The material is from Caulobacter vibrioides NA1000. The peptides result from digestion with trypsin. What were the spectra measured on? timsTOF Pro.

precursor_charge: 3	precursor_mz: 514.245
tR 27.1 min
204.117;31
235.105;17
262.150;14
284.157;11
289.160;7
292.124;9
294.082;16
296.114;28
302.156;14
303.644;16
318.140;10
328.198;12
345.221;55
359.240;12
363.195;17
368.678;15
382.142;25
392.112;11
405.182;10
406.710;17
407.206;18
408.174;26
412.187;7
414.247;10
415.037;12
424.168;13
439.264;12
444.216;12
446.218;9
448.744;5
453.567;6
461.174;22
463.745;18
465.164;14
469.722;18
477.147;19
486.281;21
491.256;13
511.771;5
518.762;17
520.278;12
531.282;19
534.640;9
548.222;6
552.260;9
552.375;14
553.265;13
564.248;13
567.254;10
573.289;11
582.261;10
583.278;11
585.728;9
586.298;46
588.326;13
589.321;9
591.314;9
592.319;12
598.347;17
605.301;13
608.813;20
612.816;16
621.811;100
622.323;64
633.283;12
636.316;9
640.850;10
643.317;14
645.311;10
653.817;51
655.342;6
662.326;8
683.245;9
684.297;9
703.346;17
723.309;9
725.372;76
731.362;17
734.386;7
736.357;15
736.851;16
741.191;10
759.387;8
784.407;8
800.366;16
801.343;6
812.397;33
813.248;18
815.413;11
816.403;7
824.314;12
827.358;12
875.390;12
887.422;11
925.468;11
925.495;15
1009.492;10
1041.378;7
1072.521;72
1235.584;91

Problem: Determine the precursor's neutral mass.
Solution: 1539.713 Da, the result of (m/z minus 1.00728) times 3.

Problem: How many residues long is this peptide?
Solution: Its length is 14 residues.

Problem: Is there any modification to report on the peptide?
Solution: Yes: oxidation on M5.

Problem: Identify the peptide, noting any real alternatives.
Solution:
  AYAYM(+15.99)LSHGADGLR	very strong

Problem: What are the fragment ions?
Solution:
235.105  b(2)
328.198  y(3)-NH3
345.221  y(3)
363.195  y(7) 2+
382.142  int AYM(+15.99)
406.710  y(8) 2+
531.282  y(5)
621.811  y(12)-CH4SO 2+
645.311  y(12)-NH3 2+
653.817  y(12) 2+
725.372  y(7)
812.397  y(8)
925.495  y(9)
1072.521  y(10)
1235.584  y(11)

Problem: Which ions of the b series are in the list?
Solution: b2.

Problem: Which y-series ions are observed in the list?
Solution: y3, y5, y7, y8, y9, y10, y11 and y12.